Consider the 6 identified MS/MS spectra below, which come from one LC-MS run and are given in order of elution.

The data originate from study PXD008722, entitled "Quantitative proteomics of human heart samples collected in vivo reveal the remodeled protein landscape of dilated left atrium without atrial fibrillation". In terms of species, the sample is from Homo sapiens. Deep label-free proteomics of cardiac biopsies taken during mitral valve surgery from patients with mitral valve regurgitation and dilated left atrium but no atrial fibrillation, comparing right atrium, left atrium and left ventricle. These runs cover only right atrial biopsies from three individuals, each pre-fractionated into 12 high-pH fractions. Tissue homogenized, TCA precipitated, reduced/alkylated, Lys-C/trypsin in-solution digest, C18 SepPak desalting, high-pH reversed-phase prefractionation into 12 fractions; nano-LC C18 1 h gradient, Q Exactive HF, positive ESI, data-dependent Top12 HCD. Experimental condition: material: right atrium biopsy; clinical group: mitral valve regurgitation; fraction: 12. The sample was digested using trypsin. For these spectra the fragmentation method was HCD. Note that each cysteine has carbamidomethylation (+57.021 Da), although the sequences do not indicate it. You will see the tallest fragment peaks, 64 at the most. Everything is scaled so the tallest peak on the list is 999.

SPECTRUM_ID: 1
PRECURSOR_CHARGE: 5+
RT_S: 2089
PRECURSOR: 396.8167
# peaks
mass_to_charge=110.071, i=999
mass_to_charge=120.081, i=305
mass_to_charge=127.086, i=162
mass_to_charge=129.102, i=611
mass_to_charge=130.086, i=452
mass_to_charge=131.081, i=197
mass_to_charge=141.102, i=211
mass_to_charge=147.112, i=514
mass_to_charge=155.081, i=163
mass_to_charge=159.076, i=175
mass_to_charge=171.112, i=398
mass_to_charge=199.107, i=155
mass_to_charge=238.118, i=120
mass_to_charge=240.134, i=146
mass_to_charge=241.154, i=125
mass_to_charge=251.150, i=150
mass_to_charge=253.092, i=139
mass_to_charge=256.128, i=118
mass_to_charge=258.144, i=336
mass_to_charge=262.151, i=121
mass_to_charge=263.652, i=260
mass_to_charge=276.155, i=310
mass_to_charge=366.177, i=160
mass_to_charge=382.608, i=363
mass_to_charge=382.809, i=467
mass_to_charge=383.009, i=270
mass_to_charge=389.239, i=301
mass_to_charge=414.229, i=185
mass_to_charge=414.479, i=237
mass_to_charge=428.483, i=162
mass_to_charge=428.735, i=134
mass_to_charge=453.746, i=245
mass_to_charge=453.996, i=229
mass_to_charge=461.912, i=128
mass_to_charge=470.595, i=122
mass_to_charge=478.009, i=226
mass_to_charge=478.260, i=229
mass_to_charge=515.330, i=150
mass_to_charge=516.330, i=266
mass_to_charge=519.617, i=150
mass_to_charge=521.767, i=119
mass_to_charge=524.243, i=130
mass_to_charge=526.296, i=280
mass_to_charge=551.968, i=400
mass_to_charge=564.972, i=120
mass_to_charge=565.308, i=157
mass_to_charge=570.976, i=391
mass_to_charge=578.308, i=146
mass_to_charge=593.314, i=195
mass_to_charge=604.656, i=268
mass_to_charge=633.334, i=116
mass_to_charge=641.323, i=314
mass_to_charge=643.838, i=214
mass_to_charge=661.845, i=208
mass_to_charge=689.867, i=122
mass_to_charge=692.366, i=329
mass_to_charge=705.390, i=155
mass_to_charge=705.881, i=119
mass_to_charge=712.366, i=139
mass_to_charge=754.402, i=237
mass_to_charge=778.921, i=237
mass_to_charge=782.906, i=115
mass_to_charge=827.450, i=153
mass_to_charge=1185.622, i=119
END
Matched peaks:
  147.112 y1
  276.155 y2
  389.239 y3
  526.296 y4
  263.652 y4^2
  641.323 y5
  754.402 y6
  705.390 y11^2
  470.595 y11^3
  778.921 y12^2
  519.617 y12^3
  827.450 y13^2
  551.968 y13^3
  570.976 y14^3
  604.656 y15^3
  382.608 y16^5
  129.102 y1-H2O
  130.086 y1-NH3
  258.144 y2-H2O
  141.102 a2
  127.086 int(GP-CO)
  131.081 int(TG-CO)
  155.081 int(GP)
  159.076 int(TG)
  171.112 int(PT-CO)
  199.107 int(PT)
  238.118 int(PTG-H2O)
  251.150 int(HL)
  253.092 int(DH)
  256.128 int(PTG)
  366.177 int(LDH)
  110.071 imm. H
  120.081 imm. F
  382.809 y16^5 isotope
  383.009 y16^5 2nd isotope
Sequence: APTGPFKREELLDHLEK - almost certain, 99%

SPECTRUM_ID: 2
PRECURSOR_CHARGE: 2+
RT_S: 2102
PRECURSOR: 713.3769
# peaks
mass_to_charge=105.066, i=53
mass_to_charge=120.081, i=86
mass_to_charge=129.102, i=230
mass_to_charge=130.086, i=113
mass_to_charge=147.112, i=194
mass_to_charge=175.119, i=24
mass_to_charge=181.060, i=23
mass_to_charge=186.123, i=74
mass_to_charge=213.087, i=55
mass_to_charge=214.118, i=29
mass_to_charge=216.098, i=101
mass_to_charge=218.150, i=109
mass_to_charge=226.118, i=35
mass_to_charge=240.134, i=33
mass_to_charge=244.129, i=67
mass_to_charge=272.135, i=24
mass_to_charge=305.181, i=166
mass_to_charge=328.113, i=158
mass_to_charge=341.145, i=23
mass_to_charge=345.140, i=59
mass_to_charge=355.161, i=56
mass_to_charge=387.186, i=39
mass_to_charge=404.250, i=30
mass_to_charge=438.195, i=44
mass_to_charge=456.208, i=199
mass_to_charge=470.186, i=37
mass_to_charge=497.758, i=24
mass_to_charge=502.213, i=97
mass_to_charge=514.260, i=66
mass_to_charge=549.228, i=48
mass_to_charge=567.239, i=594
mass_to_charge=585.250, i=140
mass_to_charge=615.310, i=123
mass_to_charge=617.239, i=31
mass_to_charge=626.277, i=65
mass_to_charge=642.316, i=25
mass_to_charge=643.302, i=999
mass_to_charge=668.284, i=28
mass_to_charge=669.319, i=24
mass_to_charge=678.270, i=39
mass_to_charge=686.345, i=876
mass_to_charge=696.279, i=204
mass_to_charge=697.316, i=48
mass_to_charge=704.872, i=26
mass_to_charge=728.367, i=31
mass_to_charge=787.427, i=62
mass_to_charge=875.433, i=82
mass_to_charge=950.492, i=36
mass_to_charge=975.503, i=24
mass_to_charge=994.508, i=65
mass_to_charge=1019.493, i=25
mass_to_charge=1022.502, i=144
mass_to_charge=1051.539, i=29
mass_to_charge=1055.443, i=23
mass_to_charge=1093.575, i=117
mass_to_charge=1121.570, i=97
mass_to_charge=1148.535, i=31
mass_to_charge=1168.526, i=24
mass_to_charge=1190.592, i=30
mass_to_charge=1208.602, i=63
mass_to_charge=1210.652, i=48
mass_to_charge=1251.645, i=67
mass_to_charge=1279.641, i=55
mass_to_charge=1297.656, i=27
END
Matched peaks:
  147.112 y1
  218.150 y2
  305.181 y3
  404.250 y4
  1210.652 y11
  216.098 b2
  728.367 b7
  875.433 b8
  1022.502 b9
  1121.570 b10
  1208.602 b11
  1279.641 b12
  129.102 y1-H2O
  130.086 y1-NH3
  1190.592 b11-H2O
  994.508 a9
  1093.575 a10
  1251.645 a12
  120.081 imm. F
Sequence: SQAGDRIFFVSAK - almost certain, 99%

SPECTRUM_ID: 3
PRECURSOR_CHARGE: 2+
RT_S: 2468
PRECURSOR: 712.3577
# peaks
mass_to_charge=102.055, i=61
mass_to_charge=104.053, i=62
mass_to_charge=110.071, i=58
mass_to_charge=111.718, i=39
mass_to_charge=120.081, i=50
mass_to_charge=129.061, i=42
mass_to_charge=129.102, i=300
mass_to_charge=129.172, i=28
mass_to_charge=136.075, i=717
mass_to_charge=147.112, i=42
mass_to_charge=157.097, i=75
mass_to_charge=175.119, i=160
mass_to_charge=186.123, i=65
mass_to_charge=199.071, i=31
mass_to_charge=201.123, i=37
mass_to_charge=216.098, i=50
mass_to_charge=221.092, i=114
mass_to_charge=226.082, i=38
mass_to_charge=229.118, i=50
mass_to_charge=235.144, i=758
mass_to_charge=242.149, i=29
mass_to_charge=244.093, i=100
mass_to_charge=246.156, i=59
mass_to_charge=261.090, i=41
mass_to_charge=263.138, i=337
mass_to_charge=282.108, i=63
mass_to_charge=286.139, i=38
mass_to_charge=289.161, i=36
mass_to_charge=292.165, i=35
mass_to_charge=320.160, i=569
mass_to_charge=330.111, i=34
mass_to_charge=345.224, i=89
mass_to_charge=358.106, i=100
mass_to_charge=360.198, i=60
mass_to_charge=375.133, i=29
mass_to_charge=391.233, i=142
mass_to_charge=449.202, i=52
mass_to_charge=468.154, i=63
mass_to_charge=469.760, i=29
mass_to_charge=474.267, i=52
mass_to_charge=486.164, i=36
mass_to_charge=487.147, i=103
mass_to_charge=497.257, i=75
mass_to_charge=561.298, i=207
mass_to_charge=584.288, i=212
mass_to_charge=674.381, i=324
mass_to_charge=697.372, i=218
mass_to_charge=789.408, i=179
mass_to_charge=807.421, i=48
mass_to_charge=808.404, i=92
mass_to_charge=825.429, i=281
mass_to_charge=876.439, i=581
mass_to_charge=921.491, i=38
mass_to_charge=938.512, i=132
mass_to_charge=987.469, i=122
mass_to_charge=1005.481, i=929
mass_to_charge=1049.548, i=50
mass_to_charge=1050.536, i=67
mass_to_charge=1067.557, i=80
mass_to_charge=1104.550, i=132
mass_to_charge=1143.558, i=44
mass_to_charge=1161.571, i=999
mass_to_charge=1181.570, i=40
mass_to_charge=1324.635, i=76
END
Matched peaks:
  175.119 y1
  246.156 y2
  345.224 y3
  474.267 y4
  561.298 y5
  674.381 y6
  789.408 y7
  876.439 y8
  1005.481 y9
  1104.550 y10
  1161.571 y11
  1324.635 y12
  263.138 b2
  320.160 b3
  987.469 y9-H2O
  1143.558 y11-H2O
  235.144 a2
  292.165 a3
  129.102 int(GV-CO)
  157.097 int(GV)
  201.123 int(LS)
  221.092 int(YG)
  229.118 int(VE)
  286.139 int(GVE)
  449.202 int(YGVE)
  102.055 imm. E
  136.075 imm. Y
Sequence: VYGVESDLSEVAR - almost certain, 99%

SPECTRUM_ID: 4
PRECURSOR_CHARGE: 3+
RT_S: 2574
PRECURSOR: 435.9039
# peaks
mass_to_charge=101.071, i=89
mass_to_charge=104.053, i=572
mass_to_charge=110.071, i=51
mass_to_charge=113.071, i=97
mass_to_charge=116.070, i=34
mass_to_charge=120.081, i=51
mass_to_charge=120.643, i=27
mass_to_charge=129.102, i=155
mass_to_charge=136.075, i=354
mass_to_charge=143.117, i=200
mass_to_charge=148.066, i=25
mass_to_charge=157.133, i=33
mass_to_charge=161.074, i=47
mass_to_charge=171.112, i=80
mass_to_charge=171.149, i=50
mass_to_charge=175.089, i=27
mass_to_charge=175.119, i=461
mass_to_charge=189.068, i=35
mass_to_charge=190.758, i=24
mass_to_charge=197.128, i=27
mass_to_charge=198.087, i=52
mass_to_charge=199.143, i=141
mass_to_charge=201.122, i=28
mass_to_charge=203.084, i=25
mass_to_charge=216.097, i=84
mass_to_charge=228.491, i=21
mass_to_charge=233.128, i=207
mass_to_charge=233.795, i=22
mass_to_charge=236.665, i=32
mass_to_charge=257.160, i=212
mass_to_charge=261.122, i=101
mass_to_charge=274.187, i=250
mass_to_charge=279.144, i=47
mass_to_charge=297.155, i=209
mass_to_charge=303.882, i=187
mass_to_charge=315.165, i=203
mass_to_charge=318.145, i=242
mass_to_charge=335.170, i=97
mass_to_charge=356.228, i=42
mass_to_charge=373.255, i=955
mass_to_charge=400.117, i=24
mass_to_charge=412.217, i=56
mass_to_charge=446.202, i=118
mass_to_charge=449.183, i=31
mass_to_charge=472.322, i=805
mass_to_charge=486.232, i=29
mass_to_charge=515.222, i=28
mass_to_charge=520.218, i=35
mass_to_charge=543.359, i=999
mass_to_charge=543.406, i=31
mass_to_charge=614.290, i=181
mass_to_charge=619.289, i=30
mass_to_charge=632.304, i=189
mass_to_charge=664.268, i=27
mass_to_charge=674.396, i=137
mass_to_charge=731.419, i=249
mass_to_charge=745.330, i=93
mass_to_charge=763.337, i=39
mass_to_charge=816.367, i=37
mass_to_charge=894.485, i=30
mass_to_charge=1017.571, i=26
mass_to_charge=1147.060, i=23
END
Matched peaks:
  175.119 y1
  274.187 y2
  373.255 y3
  472.322 y4
  236.665 y4^2
  543.359 y5
  674.396 y6
  731.419 y7
  894.485 y8
  216.097 b2
  315.165 b3
  412.217 b4
  632.304 b6
  763.337 b7
  257.160 y2-NH3
  356.228 y3-NH3
  198.087 b2-H2O
  297.155 b3-H2O
  614.290 b6-H2O
  745.330 b7-H2O
  816.367 b8-H2O
  101.071 a1
  143.117 int(AV-CO)
  161.074 int(GM-CO)
  171.112 int(AV)
  171.149 int(VV-CO)
  175.089 int(MA-CO)
  189.068 int(GM)
  197.128 int(VP)
  199.143 int(VV)
  203.084 int(MA)
  233.128 int(PY-CO)
  261.122 int(PY)
  318.145 int(PYG)
  449.183 int(PYGM)
  520.218 int(PYGMA)
  619.289 int(PYGMAV)
  104.053 imm. M
  136.075 imm. Y
Sequence: QSVPYGMAVVVR - almost certain, 99%

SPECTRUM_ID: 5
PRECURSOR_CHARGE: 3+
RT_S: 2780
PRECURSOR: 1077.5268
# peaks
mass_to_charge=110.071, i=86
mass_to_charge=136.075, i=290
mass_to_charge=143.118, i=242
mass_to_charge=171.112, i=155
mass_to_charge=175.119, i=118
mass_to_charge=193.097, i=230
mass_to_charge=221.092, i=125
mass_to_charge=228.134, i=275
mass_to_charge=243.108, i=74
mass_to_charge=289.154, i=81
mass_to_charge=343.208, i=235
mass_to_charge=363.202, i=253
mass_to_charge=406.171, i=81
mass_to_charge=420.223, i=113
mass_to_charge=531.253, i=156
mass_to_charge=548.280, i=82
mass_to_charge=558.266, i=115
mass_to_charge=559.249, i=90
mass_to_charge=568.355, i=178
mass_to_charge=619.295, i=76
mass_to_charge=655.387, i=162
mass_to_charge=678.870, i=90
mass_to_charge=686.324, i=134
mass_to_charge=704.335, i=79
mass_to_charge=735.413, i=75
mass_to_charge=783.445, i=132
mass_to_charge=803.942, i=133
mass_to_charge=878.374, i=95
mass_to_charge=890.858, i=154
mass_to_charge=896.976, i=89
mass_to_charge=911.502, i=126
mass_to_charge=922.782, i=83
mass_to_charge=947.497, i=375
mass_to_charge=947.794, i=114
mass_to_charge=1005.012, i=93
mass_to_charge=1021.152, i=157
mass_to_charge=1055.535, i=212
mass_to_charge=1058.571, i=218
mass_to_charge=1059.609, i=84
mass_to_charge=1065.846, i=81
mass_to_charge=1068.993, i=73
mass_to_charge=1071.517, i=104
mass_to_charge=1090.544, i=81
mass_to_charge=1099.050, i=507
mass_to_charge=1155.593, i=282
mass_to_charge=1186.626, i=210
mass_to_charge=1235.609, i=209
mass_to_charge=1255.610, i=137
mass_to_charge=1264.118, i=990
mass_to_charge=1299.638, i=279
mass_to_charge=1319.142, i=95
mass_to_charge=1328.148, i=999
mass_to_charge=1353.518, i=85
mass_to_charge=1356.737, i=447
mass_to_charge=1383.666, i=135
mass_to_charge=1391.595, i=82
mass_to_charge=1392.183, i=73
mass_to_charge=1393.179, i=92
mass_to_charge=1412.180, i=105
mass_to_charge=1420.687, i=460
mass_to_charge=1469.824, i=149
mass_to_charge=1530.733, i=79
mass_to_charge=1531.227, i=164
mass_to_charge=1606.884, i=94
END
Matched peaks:
  175.119 y1
  343.208 y3
  568.355 y5
  655.387 y6
  783.445 y7
  911.502 y8
  1058.571 y9
  1186.626 y10
  1356.737 y12
  678.870 y12^2
  1469.824 y13
  735.413 y13^2
  1606.884 y14
  803.942 y14^2
  896.976 y16^2
  947.497 y17^2
  1005.012 y18^2
  1055.535 y19^2
  1099.050 y20^2
  1155.593 y21^2
  1235.609 y22^2
  1264.118 y23^2
  1299.638 y24^2
  1328.148 y25^2
  1392.183 y26^2
  1420.687 y27^2
  1530.733 y29^2
  171.112 b2
  228.134 b3
  704.335 b8
  1090.544 y20-NH3^2
  1255.610 y23-NH3^2
  1319.142 y25-H2O^2
  1383.666 y26-NH3^2
  1412.180 y27-NH3^2
  558.266 b6-H2O
  559.249 b6-NH3
  686.324 b8-H2O
  143.118 a2
  1071.517 p-H2O^3
  193.097 int(GY-CO)
  221.092 int(GY)
  243.108 int(GQG)
  406.171 int(GYGQ)
  110.071 imm. H
  136.075 imm. Y
  1531.227 y29^2 isotope
Sequence: GIGYGQGAGCLSTDTGEHLGLQFQQSPKPAR - almost certain, 99%

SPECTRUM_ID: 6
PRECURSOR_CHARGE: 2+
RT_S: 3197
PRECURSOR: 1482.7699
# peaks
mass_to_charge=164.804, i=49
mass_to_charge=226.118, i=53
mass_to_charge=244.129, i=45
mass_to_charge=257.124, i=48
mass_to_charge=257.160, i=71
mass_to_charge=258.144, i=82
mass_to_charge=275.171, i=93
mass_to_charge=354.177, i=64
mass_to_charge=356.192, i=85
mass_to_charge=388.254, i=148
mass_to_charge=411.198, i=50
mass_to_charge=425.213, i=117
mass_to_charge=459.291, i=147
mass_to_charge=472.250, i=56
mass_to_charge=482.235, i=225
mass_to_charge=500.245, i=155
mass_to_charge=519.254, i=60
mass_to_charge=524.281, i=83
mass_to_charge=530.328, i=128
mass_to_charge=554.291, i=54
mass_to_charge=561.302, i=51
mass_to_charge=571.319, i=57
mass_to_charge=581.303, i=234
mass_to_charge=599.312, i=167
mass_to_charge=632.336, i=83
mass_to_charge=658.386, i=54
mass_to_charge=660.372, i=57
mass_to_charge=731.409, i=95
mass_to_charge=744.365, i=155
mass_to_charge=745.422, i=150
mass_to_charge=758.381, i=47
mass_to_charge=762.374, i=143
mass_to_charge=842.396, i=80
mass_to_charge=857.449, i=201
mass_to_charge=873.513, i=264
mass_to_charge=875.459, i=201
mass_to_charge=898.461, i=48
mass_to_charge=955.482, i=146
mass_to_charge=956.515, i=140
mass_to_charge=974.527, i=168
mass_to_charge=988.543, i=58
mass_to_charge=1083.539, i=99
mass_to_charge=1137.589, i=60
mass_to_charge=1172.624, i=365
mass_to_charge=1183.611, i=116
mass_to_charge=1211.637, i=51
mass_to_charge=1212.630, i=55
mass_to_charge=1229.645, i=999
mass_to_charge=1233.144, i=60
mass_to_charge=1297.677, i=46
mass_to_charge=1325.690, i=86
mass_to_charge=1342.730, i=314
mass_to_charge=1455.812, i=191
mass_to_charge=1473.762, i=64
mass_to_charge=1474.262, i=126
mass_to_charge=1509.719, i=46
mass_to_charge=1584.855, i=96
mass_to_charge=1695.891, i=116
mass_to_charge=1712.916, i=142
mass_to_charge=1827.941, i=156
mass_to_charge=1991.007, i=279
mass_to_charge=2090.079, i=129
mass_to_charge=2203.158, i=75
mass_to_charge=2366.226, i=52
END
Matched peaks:
  275.171 y2
  388.254 y3
  459.291 y4
  530.328 y5
  658.386 y6
  745.422 y7
  873.513 y8
  988.543 y9
  1172.624 y11
  1229.645 y12
  1342.730 y13
  1455.812 y14
  1584.855 y15
  1712.916 y16
  1827.941 y17
  1991.007 y18
  2090.079 y19
  2203.158 y20
  2366.226 y21
  1183.611 y21^2
  1233.144 y22^2
  1325.690 y25^2
  244.129 b3
  500.245 b7
  599.312 b8
  762.374 b9
  875.459 b10
  974.527 b11
  1137.589 b12
  1509.719 b15
  257.160 y2-H2O
  258.144 y2-NH3
  1211.637 y12-H2O
  1212.630 y12-NH3
  1695.891 y16-NH3
  226.118 b3-H2O
  354.177 b5-H2O
  411.198 b6-H2O
  482.235 b7-H2O
  581.303 b8-H2O
  744.365 b9-H2O
  857.449 b10-H2O
  956.515 b11-H2O
  472.250 a7
  571.319 a8
  1473.762 p-H2O^2
  1474.262 p-NH3^2
  257.124 int(AGGA)
Sequence: GSVAGGAVYLVYDQELLGPSDKSQAALQK - almost certain, 99%